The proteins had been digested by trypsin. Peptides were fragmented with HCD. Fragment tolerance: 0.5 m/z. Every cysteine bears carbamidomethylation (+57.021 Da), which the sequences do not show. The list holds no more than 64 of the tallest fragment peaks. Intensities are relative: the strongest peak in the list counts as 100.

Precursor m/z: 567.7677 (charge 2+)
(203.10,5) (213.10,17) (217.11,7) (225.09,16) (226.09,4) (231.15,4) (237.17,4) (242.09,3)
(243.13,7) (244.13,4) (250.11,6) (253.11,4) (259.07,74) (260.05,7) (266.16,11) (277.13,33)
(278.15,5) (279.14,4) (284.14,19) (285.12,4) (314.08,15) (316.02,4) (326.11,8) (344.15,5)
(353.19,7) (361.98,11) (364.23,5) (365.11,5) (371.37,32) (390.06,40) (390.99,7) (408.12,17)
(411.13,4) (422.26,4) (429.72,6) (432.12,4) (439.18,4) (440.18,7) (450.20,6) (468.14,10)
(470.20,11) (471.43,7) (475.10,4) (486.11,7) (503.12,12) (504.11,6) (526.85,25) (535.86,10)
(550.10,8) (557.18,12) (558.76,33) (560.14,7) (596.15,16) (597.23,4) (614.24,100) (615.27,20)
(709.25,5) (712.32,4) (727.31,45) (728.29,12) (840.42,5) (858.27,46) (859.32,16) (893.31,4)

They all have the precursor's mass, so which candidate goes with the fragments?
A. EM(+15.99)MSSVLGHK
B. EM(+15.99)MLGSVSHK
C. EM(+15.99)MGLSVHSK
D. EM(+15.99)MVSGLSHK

EM(+15.99)MLGSVSHK, candidate B. How many b and y ions match? 8 for A, 13 for B, 11 for C and 9 for D.

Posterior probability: 99%
Fragment matches: b(2)-H2O at 259.07, y(2)-H2O at 266.16, b(2) at 277.13, y(2) at 284.14, y(3)-H2O at 353.19, y(3) at 371.37, b(3)-H2O at 390.06, b(3)-H2O 13C at 390.99, b(3) at 408.12, y(4) at 470.20, b(4)-H2O at 503.12, y(5) at 557.18, precursor-H2O++ at 558.76, b(5)-H2O at 560.14, y(6)-H2O at 596.15, y(6) at 614.24, y(6) 13C at 615.27, y(7)-H2O at 709.25, y(7) at 727.31, y(7) 13C at 728.29, y(8)-H2O at 840.42, y(8) at 858.27, y(8) 13C at 859.32